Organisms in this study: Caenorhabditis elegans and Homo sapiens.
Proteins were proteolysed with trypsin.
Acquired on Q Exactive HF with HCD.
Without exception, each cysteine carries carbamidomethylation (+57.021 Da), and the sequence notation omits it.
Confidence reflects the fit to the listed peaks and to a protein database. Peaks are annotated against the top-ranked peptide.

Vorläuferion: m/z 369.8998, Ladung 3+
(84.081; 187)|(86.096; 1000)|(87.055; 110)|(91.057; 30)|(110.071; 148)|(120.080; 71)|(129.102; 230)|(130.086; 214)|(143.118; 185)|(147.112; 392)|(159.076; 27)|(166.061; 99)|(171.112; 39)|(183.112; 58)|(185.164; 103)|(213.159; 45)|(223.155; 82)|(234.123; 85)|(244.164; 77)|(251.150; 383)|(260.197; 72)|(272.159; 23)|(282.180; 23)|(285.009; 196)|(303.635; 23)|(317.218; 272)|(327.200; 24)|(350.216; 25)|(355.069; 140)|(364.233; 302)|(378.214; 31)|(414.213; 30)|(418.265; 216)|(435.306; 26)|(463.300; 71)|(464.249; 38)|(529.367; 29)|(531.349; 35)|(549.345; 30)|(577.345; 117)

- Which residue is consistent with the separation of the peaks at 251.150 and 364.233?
  Observed difference: 113.083. Matching residue: leucine or isoleucine (L/I). Residue mass: 113.084.

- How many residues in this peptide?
  The peptide is 10 residues long.

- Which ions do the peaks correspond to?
  147.112 (y1), 260.197 (y2), 317.218 (y3), 418.265 (y4), 531.349 (y5), 251.150 (b2), 364.233 (b3), 463.300 (b4), 577.345 (b5), 129.102 (y1-H2O), 130.086 (y1-NH3), 223.155 (a2), 435.306 (a4), 143.118 (GL-CO internal), 159.076 (TG internal), 171.112 (GL internal), 185.164 (LV-CO internal), 213.159 (LV internal), 272.159 (LTG internal), 327.200 (LVN internal), 350.216 (HLV internal), 84.081 (immonium K-NH3), 86.096 (immonium L/I), 87.055 (immonium N), 110.071 (immonium H)

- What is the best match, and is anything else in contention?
  IHLVNLTGLK
Estimated probability: 0.99

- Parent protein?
  DNA-directed RNA polymerase, mitochondrial (POLRMT, O00411, Homo sapiens), residues 843 to 852.

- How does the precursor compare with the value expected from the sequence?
  The deviation from the calculated m/z of 369.9010 is -3.3 ppm.